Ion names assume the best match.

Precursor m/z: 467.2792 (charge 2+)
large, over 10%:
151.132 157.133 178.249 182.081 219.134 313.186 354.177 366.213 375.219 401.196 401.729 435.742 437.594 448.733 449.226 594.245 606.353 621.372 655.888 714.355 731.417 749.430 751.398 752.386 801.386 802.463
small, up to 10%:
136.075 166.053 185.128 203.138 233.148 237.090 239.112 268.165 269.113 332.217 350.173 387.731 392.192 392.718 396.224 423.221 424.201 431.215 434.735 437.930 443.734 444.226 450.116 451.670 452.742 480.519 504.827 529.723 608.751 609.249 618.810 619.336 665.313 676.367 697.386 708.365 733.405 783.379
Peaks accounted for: {"y2": 203.138, "y6": 621.372, "y7": 749.430, "y7^2": 375.219, "b2": 185.128, "b3": 313.186, "b7": 731.417, "b7^2": 366.213, "b8": 802.463, "b8^2": 401.729, "a2": 157.133}
Peptide: ALQPHLAAI
Probability correct: 99%
Elemental formula: C43H72N12O11; Error: -0.5 ppm; Explained intensity: 25%; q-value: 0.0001; Species: Homo sapiens; Precursor neutral mass: 932.544 Da

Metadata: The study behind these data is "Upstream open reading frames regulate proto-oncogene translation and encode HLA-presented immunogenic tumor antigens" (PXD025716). This one is from Homo sapiens. No protease digestion was performed before the peptides were measured. Fragmentation was done with CID.